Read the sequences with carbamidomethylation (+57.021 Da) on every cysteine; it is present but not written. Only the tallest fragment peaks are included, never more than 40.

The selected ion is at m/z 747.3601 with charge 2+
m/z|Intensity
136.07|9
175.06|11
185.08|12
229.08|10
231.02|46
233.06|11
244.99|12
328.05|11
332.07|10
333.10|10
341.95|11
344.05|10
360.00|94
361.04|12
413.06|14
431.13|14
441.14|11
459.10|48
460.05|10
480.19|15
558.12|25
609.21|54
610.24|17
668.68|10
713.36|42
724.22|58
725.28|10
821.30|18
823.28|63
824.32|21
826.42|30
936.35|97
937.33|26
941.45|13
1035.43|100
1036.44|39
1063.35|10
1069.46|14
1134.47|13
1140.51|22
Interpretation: DDEVVIVDEFTGR
Conf.: 99%
Alternatives: none found
Calculated monoisotopic mass: 1492.7046 Da
Precursor error: +0.7 ppm
Intensity explained: 77%
Bond coverage: 10 of 12
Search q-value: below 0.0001
Protein's organism: Trichodesmium erythraeum
Observed mass: 1492.706 Da
Interpreted peaks: 175.06 [y1] | 231.02 [b2] | 332.07 [a3] | 333.10 [y3] | 341.95 [b3-H2O] | 360.00 [b3] | 361.04 [b3 isotope] | 431.13 [a4] | 441.14 [b4-H2O] | 459.10 [b4] | 460.05 [b4 isotope] | 480.19 [y4] | 558.12 [b5] | 609.21 [y5] | 610.24 [y5 isotope] | 724.22 [y6] | 725.28 [y6 isotope] | 823.28 [y7] | 824.32 [y7 isotope] | 936.35 [y8] | 937.33 [y8 isotope] | 1035.43 [y9] | 1036.44 [y9 isotope] | 1134.47 [y10]

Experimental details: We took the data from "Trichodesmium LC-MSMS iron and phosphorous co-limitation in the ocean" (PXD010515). The sample was sourced from Trichodesmium erythraeum IMS101. Experimental condition: strain: IMS101. Enzyme used for proteolysis: trypsin. Spectra from Orbitrap Fusion. Fragment tolerance: 0.5 m/z.